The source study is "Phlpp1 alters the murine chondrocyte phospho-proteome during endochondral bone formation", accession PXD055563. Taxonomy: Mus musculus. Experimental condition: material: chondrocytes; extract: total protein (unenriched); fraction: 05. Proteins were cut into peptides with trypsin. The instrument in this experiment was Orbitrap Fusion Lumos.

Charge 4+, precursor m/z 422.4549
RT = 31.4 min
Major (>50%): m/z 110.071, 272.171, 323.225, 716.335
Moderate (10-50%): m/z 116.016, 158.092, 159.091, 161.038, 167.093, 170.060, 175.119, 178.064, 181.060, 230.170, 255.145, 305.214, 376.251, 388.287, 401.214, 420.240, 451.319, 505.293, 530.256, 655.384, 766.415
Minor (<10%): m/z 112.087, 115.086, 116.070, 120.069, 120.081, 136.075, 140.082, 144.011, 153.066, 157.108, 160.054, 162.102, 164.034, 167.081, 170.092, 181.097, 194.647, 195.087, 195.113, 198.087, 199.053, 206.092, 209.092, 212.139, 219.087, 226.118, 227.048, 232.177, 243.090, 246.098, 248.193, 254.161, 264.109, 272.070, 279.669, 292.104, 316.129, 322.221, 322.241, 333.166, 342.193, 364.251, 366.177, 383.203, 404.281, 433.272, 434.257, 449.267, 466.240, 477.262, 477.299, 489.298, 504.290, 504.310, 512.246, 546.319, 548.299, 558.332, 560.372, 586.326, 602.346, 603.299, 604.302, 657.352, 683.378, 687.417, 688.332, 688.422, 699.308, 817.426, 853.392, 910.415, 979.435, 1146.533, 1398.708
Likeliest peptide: (+304.21)-C(+57.02)QPSGHWEEPR
Match probability: 99%
Competing matches: -
Chemical formula: C66[13C]7H108N20[15N]2O22S; Theoretical neutral mass: 1685.7905 Da; Bond coverage: 7 of 10; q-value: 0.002; Species: Mus musculus; Order not shown by the fragments: C1-S4
Ions assigned:
110.071	imm(H)
112.087	imm(R-NH3)
157.108	y(1)-H2O+
158.092	y(1)-NH3+
159.091	imm(W)
175.119	y(1)+
254.161	y(2)-H2O+
255.145	y(2)-NH3+
272.171	y(2)+
305.214	tag ion
383.203	y(3)-H2O+
401.214	y(3)+
512.246	y(4)-H2O+
530.256	y(4)+
699.308	y(5)-NH3+
716.335	y(5)+
853.392	y(6)+
910.415	y(7)+
979.435	y(8)-H2O+